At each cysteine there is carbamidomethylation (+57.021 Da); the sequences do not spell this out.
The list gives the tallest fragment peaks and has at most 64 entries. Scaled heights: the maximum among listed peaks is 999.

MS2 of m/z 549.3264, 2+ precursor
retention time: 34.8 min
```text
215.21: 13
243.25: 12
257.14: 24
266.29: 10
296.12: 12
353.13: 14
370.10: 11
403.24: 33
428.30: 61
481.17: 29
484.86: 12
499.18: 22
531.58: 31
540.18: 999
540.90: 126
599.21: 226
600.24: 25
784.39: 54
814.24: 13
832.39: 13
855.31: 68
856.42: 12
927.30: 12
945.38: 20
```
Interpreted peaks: 403.24: y3; 599.21: y5; 784.39: y7; 855.31: y8; 428.30: y8^2; 499.18: b5; 832.39: b8; 481.17: b5-H2O; 540.18: parent-H2O^2; 600.24: y5 isotope; 856.42: y8 isotope
First choice: ELAGQPVHLK[+6.0201] [0.99]
Mods: a heavy SILAC label on K10; Formula: C43[13C]6H82N14O14; Share of listed intensity explained: 83%; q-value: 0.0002; Protein's organism: Mus musculus; Observed mass: 1096.638 Da

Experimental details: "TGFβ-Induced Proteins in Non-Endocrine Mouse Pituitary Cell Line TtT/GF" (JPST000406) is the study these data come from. Material from Mus musculus was analysed. The sample: strain: TtT/GF; material: cultured cells; silac mix: vehicle (light) and SB431542 TGFβ receptor I inhibitor (heavy); fraction: fraction 15. The proteins underwent trypsin digestion. Instrument | LTQ Orbitrap. Fragment tolerance: 0.5 m/z.